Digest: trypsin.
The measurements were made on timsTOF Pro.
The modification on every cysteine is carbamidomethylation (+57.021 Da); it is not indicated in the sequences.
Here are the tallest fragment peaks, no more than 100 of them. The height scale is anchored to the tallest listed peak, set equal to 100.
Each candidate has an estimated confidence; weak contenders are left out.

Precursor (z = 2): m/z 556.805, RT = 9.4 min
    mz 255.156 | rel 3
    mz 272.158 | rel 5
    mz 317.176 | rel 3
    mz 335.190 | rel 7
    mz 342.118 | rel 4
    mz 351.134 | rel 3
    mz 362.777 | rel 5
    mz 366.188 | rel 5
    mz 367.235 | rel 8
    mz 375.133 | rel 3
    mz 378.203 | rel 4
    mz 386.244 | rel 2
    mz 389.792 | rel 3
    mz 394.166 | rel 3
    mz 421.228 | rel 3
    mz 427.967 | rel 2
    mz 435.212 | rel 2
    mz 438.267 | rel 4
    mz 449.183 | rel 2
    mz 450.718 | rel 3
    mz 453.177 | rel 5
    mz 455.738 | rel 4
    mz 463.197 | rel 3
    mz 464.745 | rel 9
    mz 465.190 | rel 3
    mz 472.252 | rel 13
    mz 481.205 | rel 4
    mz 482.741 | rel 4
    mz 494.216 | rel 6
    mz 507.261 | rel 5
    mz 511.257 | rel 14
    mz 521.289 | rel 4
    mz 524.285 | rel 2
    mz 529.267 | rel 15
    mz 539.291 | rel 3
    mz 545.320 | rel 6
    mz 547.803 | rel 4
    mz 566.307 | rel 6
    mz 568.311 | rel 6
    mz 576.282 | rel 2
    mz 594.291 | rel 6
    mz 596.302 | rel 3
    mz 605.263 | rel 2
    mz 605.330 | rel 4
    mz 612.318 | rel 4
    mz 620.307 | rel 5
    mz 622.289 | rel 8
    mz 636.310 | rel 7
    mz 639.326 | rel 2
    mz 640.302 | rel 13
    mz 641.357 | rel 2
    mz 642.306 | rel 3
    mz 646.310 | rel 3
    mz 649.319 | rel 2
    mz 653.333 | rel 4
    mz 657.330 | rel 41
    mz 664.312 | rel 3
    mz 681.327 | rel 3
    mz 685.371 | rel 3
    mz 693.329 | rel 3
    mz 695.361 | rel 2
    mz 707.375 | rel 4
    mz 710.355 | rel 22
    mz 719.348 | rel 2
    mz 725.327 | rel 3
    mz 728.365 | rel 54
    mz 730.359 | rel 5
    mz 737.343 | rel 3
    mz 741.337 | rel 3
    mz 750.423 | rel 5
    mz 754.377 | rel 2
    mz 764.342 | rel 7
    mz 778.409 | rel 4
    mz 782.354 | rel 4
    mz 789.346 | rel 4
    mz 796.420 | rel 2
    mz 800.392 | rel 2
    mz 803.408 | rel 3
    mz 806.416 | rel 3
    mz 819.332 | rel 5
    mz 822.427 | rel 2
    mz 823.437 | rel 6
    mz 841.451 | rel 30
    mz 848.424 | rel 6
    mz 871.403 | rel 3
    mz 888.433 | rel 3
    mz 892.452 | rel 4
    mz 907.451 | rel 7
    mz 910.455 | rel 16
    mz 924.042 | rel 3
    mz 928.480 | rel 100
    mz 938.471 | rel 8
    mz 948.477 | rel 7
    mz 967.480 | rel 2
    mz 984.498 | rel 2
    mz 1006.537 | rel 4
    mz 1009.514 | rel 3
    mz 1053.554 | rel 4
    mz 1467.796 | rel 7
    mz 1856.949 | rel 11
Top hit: ALSLAQGHSTK
Reliability: 0.99
PTMs: none
Elemental formula: C47H81N15O16
Theoretical neutral mass: 1111.5986 Da
Share of listed intensity explained: 56%
Bonds covered: 8 of 10
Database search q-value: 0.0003
Residues the ladder does not order: S9-K11
Peak annotations: 335.190 y_3, 472.252 y_4, 529.267 y_5, 657.330 y_6, 728.365 y_7, 841.451 y_8, 421.228 y_8++, 928.480 y_9, 464.745 y_9++, 521.289 y_10++, 272.158 b_3, 641.357 b_7, 778.409 b_8, 317.176 y_3-H2O, 511.257 y_5-H2O, 639.326 y_6-H2O, 640.302 y_6-NH3, 710.355 y_7-H2O, 823.437 y_8-H2O, 455.738 y_9-H2O++, 367.235 b_4-H2O, 438.267 b_5-H2O, 848.424 b_9-NH3, 948.477 b_10-H2O, 750.423 a_8, 547.803 precursor-H2O++